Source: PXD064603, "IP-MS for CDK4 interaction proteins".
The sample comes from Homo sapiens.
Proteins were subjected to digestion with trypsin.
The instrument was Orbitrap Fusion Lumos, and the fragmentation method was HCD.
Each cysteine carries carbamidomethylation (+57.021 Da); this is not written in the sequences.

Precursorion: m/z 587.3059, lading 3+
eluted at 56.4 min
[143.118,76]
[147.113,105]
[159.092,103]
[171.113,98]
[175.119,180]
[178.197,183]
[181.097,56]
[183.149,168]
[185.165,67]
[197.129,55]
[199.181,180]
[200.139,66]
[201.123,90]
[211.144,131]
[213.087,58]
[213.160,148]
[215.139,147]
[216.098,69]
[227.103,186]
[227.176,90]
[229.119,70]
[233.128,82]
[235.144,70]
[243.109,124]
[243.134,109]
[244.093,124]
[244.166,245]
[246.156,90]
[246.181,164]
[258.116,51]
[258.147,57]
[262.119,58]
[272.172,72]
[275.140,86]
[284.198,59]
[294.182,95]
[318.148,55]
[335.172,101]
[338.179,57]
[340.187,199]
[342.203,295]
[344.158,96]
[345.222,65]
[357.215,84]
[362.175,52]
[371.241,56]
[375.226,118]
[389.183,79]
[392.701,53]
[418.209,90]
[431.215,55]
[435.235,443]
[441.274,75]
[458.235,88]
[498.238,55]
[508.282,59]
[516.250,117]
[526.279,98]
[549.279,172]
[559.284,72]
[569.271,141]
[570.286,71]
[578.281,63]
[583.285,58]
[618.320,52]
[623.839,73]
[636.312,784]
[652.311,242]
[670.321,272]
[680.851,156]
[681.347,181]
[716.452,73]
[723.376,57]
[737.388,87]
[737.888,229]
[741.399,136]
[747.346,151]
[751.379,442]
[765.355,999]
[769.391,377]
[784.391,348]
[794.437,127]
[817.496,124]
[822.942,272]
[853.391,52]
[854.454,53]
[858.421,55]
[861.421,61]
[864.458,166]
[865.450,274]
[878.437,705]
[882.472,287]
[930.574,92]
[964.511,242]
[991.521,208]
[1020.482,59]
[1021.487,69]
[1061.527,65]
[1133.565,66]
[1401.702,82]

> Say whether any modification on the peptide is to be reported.
No.

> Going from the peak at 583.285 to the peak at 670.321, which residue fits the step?
The gap equals 87.036 and corresponds to serine (S), which has a residue mass of 87.032.

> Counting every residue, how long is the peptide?
15 residues in total.

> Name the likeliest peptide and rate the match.
PELWGSVLLESNPYR
Assignment confidence: 99%

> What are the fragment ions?
765.355 (y6+); 636.312 (y5+); 878.437 (y7+); 435.235 (y3+); 751.379 (b7-H2O+); 769.391 (b7+); 882.472 (b8+); 670.321 (b6+); 652.311 (b6-H2O+); 991.521 (y8+); 340.187 (b3+); 227.103 (b2+); 199.181 (internal LL-CO); 175.119 (y1+); 549.279 (y4+); 864.458 (b8-H2O+); 747.346 (y6-H2O+); 213.160 (internal VL); 215.139 (internal EL-CO); 741.399 (a7+); 243.134 (internal EL); 159.092 (imm. W); 227.176 (internal LL); 418.209 (y3-NH3+); 275.140 (y4++); 357.215 (internal GSVL); 185.165 (internal VL-CO); 861.421 (y7-NH3+); 583.285 (b5+); 338.179 (y2+); 431.215 (y7-NH3++)

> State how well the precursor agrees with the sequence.
Expected m/z 587.3053; deviation +1.0 ppm.

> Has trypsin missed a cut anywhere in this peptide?
No, none.